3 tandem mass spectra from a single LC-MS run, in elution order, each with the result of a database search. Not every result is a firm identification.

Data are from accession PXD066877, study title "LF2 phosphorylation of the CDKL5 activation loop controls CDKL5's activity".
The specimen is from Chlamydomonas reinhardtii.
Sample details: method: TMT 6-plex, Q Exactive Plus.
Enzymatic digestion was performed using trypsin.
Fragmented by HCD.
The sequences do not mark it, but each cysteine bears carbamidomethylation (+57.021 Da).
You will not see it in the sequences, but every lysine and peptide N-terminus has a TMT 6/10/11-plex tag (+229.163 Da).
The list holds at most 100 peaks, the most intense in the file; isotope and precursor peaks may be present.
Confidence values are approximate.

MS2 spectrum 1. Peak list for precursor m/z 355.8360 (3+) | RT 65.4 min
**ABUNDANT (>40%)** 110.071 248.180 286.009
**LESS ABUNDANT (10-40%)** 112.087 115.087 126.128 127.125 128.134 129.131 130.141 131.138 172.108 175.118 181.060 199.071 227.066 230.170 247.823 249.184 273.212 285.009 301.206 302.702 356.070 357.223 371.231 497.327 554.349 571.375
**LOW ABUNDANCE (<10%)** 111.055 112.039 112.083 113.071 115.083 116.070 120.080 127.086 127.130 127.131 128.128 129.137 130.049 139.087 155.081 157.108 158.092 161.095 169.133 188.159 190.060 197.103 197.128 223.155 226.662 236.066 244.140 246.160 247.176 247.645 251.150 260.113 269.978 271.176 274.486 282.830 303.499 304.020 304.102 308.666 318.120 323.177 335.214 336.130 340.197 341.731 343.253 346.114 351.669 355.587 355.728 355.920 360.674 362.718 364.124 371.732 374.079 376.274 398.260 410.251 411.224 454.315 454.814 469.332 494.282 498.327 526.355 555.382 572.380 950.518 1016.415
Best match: none found

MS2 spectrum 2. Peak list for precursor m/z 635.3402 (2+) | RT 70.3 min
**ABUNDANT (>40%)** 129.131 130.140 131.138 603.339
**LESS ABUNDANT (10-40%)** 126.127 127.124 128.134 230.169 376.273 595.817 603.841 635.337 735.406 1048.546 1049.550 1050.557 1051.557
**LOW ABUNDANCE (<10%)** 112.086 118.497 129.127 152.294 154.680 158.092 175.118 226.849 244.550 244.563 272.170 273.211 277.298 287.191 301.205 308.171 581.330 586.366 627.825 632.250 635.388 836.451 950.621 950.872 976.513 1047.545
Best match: no reliable match

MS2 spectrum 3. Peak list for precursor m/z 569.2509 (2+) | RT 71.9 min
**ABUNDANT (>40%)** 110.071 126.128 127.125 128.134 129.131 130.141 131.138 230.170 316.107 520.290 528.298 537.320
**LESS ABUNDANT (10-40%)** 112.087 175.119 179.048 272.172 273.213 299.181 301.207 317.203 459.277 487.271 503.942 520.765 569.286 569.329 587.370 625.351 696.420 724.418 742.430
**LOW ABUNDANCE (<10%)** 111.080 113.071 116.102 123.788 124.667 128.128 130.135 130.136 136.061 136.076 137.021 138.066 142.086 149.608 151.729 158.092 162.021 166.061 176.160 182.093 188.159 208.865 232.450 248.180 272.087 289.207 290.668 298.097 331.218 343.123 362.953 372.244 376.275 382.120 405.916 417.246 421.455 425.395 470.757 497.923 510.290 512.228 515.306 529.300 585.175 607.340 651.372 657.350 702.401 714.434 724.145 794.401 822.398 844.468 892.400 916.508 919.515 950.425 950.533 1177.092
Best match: TQS(+79.97)PVHC
Certainty: 90%
Competing matches: none
Molecular formula: C41[13C]4H74N12[15N]O17PS | Calculated mass: 1136.4889 Da | Species: Chlamydomonas reinhardtii
Peak assignments: 110.071 = Imm-H; 126.128 = reporter; 127.125 = reporter; 128.128 = reporter; 128.134 = reporter; 129.131 = reporter; 130.135 = reporter; 130.136 = reporter; 130.141 = reporter; 131.138 = reporter; 179.048 = y1; 230.170 = cleaved tag; 298.097 = y2-H2O; 316.107 = y2; 331.218 = b1; 459.277 = b2; 512.228 = y4; 528.298 = b3-H3PO4; 529.300 = b3-H3PO4 13C; 625.351 = b4-H3PO4; 724.418 = b5-H3PO4; 794.401 = a5; 822.398 = b5